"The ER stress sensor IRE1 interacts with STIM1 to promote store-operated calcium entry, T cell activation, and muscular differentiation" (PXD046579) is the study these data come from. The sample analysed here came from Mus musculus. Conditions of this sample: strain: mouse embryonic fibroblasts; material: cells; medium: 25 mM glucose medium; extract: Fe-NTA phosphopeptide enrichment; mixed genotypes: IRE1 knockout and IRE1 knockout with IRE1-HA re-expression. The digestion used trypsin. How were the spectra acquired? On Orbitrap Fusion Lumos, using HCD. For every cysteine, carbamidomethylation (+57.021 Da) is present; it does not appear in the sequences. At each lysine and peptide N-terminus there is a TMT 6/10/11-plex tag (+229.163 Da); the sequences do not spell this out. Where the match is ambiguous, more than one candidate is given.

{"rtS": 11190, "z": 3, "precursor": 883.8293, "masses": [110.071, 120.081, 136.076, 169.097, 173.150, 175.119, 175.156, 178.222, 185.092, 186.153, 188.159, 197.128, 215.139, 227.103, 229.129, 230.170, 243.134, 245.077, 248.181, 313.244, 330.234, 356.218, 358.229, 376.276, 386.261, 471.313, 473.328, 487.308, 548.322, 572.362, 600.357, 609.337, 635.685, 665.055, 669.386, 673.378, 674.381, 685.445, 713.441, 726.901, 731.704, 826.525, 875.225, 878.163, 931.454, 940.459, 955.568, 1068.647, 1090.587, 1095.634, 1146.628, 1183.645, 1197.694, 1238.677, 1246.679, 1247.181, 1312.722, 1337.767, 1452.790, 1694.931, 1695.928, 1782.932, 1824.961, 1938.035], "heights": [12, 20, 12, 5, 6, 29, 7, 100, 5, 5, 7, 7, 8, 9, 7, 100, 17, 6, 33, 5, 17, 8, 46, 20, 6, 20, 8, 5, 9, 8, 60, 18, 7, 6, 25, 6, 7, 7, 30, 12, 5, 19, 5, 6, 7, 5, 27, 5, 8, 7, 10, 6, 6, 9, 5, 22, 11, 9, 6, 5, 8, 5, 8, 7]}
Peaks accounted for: 175.119 = y1; 609.337 = y5; 1095.634 = y7; 548.322 = y7++; 1337.767 = y9; 669.386 = y9++; 1452.790 = y10; 726.901 = y10++; 1694.931 = y12; 1146.628 = y17++; 358.229 = b1; 471.313 = b2; 600.357 = b3; 713.441 = b4; 826.525 = b5; 955.568 = b6; 1068.647 = b7; 1197.694 = b8; 1312.722 = b9; 229.129 = y2-NH3; 330.234 = a1; 572.362 = a3; 685.445 = a4; 878.163 = parent-NH3+++; 215.139 = internal IE-CO; 243.134 = internal IE; 245.077 = internal ED; 356.218 = internal IEI; 487.308 = internal EK; 136.076 = Y immonium; 230.170 = whole tag; 1695.928 = y12 iso1
Best candidate: QIEILELEDLEKEYSLAR
Est. probability: 0.99
Runners-up: none
PTMs: only the fixed ones
Chemical formula: C113[13C]8H199N25[15N]2O38
Theoretical neutral mass: 2648.4678 Da
Precursor mass error: -0.7 ppm
Share of listed intensity explained: 60%
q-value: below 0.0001
Protein's organism: Mus musculus
Measured neutral mass: 2648.466 Da